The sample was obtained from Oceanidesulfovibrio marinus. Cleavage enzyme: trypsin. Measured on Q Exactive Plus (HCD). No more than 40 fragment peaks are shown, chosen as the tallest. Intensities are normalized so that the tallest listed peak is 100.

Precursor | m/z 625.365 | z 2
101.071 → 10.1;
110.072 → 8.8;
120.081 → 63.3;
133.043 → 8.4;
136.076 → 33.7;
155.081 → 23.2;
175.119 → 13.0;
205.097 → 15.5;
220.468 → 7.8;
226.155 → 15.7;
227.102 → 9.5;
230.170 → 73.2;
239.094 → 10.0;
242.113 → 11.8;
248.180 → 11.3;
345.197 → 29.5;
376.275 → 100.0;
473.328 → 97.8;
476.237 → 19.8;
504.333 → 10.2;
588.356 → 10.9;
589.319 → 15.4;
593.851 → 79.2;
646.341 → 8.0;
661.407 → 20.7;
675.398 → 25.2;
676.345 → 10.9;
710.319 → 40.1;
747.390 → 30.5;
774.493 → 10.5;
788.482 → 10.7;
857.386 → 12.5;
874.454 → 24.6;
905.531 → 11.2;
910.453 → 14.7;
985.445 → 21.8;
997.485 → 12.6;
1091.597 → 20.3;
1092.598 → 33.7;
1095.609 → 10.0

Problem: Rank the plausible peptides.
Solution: [TMT6plex]-DMLGLDK[TMT6plex] (prob. 0.99)

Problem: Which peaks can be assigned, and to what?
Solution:
  230.17 intact tag
  345.20 b1
  376.28 y1
  476.24 b2
  589.32 b3
  646.34 b4
  661.41 y4
  774.49 y5
  874.45 b6
  905.53 y6